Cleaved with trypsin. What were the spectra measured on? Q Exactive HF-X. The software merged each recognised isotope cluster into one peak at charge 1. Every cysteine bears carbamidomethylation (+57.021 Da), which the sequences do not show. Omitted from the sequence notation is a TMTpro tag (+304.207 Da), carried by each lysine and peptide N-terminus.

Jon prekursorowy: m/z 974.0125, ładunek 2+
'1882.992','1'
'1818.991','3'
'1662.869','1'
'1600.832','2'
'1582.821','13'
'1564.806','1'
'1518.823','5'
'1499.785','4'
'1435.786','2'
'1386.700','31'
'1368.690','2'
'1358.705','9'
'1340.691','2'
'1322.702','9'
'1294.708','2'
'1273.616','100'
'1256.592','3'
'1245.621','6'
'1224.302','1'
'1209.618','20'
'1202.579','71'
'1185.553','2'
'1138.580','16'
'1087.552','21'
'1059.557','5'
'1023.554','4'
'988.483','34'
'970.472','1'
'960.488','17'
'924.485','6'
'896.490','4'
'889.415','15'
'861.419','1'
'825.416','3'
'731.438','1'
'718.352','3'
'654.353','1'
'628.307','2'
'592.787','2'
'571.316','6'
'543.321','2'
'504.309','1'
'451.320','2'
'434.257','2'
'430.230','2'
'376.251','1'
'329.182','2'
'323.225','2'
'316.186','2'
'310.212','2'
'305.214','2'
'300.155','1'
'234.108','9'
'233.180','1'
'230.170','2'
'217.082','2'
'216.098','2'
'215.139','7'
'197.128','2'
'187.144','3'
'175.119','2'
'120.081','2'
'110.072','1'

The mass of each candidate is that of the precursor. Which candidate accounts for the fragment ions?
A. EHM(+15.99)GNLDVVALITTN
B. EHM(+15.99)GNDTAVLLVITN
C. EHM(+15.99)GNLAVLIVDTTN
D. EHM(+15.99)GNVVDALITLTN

EHM(+15.99)GNVVDALITLTN, option D. Matched fragment ions of the b and y series: 8 for A, 6 for B, 5 for C and 12 for D.

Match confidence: confident
Peak labels: immonium H 110.072, internal IT-CO 187.144, internal IT-H2O 197.128, internal IT 215.139, y2-H2O 216.098, y2-NH3 217.082, y2 234.108, internal DAL 300.155, intact tag 305.214, internal TLT 316.186, y3-H2O 329.182, y4-H2O 430.230, b1 434.257, a2 543.321, b2 571.316, b8-H2O^2 592.787, b9-H2O^2 628.307, b3-CH4SO 654.353, b3 718.352, b5-CH4SO 825.416, a5 861.419, b5 889.415, b6-CH4SO 924.485, a6 960.488, b6-H2O 970.472, b6 988.483, b7-CH4SO 1023.554, a7 1059.557, b7 1087.552, b8-CH4SO 1138.580, b8-NH3 1185.553, b8 1202.579, b9-CH4SO 1209.618, a9 1245.621, b9-NH3 1256.592, b9 1273.616, b10-CH4SO 1322.702, y13-H2O 1358.705, b10-H2O 1368.690, b10 1386.700, b11-CH4SO 1435.786, b11 1499.785, b12-H2O 1582.821, b12 1600.832